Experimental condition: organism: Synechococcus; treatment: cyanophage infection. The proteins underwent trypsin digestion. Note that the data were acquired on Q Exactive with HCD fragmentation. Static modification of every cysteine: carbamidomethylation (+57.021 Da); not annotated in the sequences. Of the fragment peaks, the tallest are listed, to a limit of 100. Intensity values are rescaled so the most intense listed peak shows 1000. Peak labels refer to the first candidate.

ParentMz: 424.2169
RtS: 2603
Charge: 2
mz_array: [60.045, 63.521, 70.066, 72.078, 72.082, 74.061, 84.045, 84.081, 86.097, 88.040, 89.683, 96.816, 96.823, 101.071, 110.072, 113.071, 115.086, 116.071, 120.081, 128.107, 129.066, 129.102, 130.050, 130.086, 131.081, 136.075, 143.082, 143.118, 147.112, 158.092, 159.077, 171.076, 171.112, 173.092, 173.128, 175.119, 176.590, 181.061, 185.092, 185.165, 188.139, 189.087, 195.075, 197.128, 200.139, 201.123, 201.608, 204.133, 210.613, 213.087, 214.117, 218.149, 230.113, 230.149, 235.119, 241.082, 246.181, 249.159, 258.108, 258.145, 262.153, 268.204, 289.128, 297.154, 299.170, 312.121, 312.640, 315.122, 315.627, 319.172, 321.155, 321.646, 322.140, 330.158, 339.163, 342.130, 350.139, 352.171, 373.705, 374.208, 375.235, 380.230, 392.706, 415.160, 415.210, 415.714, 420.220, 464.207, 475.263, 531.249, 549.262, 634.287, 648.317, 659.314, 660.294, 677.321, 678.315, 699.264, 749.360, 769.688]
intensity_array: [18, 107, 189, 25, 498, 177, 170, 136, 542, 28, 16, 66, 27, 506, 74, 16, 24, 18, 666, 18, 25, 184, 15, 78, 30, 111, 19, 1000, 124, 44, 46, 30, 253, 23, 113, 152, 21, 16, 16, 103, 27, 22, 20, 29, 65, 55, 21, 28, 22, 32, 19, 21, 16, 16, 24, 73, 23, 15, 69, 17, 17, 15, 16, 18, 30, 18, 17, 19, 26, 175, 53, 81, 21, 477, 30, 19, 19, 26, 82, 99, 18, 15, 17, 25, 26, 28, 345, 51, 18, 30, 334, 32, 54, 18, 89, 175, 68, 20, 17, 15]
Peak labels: y1 175.12; y2 262.15; y3 319.17; y4 420.22; y4^2 210.61; y5 549.26; y6 677.32; y6^2 339.16; b2 171.11; b3 299.17; y1-17 158.09; y4-18^2 201.61; y5-18 531.25; y6-18 659.31; y6-17 660.29; y6-18^2 330.16; a2 143.12; prec-18^2 415.21; internal TG-28 131.08; internal TG 159.08; internal QE-28 230.11; internal QE 258.11; S immonium 60.05; T immonium 74.06; E-18 immonium 84.05; L/I immonium 86.10; Q immonium 101.07
Best candidate: GLQETGSR
How sure: near certain
Next best: nothing close
Elemental formula: C33H58N12O14 | Monoisotopic mass: 846.4195 Da | Stretches of unproven order: G1-L2